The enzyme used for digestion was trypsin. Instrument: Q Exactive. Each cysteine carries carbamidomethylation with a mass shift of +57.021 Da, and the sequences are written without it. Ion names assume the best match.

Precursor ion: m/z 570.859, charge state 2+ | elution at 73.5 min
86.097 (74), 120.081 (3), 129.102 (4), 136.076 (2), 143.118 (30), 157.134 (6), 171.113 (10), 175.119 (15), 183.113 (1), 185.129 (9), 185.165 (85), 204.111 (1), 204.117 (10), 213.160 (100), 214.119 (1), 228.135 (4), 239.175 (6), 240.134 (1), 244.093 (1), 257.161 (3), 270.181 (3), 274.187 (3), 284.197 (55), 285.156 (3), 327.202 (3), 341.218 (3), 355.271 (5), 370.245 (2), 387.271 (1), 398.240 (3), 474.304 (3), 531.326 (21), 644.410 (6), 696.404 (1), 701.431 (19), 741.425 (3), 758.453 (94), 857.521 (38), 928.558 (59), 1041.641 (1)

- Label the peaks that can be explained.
  644.410 = y5; 701.431 = y6; 758.453 = y7; 857.521 = y8; 928.558 = y9; 1041.641 = y10; 213.160 = b2; 284.197 = b3; 129.102 = y1-H2O; 741.425 = y7-NH3; 185.165 = a2; 143.118 = int. AV-CO; 157.134 = int. LA-CO; 171.113 = int. AV; 185.129 = int. LA; 214.119 = int. VGG; 228.135 = int. AVG; 285.156 = int. AVGG; 341.218 = int. LAVG; 86.097 = imm L/I

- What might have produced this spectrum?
  VLAVGGREIVK (prob. 99%)